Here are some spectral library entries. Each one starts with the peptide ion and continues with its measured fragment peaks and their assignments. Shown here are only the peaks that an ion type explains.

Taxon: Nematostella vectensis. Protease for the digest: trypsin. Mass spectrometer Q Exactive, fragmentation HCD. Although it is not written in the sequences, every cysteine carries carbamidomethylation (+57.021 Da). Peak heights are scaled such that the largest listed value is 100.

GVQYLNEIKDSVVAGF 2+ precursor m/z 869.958
* 120.0815:100 immonium F
* 129.0662:10 internal AG
* 129.1028:77 a2
* 136.0762:32 immonium Y
* 143.1183:12 internal VA-CO
* 157.0977:43 b2
* 166.0869:87 y1
* 171.1133:24 internal VA
* 200.1394:9 internal VQ-CO
* 215.1393:10 internal EI-CO
* 223.1084:74 y2
* 228.1351:32 internal VQ
* 243.1342:9 internal EI
* 285.1571:72 b3
* 292.1302:10 internal QY
* 294.1458:32 y3
* 357.1782:14 internal LNE
* 393.2143:12 y4
* 448.2214:23 b4
* 561.3021:15 b5
* 615.3173:14 b11-H2O(2+)
* 615.8159:17 b11-H2O(2+) 13C
* 804.3950:13 b7
* 822.4398:16 y8
* 900.4580:11 b8-NH3
* 917.4729:16 b8
* 1178.6061:20 y11
* 1229.6134:18 b11-H2O
* 1247.6310:28 b11
* 1328.6855:13 b12-H2O
* 1329.6879:17 b12-H2O 13C
* 1346.7015:29 b12
* 1445.7585:10 b13
Assignment confidence: 99%

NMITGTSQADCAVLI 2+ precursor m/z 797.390
* 132.1024:17 y1
* 133.0435:11 immonium C(cam)
* 218.0969:31 a2
* 245.1869:100 y2
* 246.0912:50 b2
* 284.1981:40 internal AVL
* 331.1458:6 internal CAV
* 359.1758:56 b3
* 397.2816:35 y4-H2O
* 460.2234:13 b4
* 618.2937:16 b6
* 904.4238:24 b9
* 1019.4532:6 b10
* 1232.5095:12 b12-H2O
* 1250.5234:17 b12
* 1349.5920:13 b13
Assignment confidence: 99%

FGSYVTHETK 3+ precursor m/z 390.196
* 84.0452:4 immonium E-H2O
* 84.0816:14 immonium K-NH3
* 102.0556:3 immonium E
* 110.0720:8 immonium H
* 117.0665:3 internal GS-CO
* 120.0815:100 immonium F
* 129.1029:16 y1-H2O
* 130.0871:7 y1-NH3
* 136.0762:32 immonium Y
* 145.0607:1 internal GS
* 147.1131:7 y1
* 173.1292:1 internal VT-CO
* 177.1038:5 a2
* 201.1244:2 internal VT
* 205.0970:6 b2
* 223.1079:9 internal SY-CO
* 239.1143:3 internal TH
* 248.1609:6 y2
* 251.1030:4 internal SY
* 267.1083:2 internal HE
* 290.1146:8 internal GSY-H2O
* 308.1263:2 internal GSY
* 308.1589:1 y5(2+)
* 357.6932:1 y6(2+)
* 359.1924:3 y3-H2O
* 368.1568:3 internal THE
* 439.2257:5 y7(2+)
* 467.2240:1 internal VTHE
* 482.7433:1 y8(2+)
* 502.2488:1 y9-H2O(2+)
* 511.2513:4 y9(2+)
* 514.2621:5 y4
* 597.2966:1 y5-H2O
* 615.3118:11 y5
* 714.3789:9 y6
* 877.4376:1 y7
Assignment confidence: 99%

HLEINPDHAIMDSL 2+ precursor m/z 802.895
* 185.1294:12 internal AI
* 201.1241:11 y2-H2O
* 215.1396:13 internal LE-CO
* 219.1336:14 y2
* 223.1560:64 a2
* 228.1351:19 internal IN
* 243.1351:13 internal LE
* 251.1511:94 b2
* 362.1837:24 b3-H2O
* 380.1944:20 b3
* 478.7345:57 b8(2+)
* 493.2775:15 b4
* 514.2532:100 b9(2+)
* 570.7946:47 b10(2+)
* 607.3220:25 b5
* 636.3145:17 b11(2+)
* 693.8308:33 b12(2+)
* 728.3408:10 b13-H2O(2+)
* 737.3463:12 b13(2+)
* 786.3890:12 y7
* 794.3881:14 parent-NH3(2+)
* 819.4056:22 b7
* 956.4662:12 b8
* 998.4649:12 y9
* 1027.5015:13 b9
* 1140.5887:13 b10
* 1354.6332:20 y12
* 1467.7208:10 y13
Assignment confidence: 99%

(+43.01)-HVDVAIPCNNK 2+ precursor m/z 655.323
* 110.0719:36 immonium H
* 129.1028:13 y1-H2O
* 133.0441:9 immonium C(cam)
* 153.0776:22 a1
* 181.0728:38 b1
* 244.1307:9 y2-NH3
* 280.1411:10 b2
* 395.1672:10 b3
* 442.2138:8 internal AIPC
* 494.2340:10 b4
* 518.2083:21 y4-NH3
* 565.2746:25 b5
* 632.2841:100 y5
* 745.3695:8 y6
Assignment confidence: 85%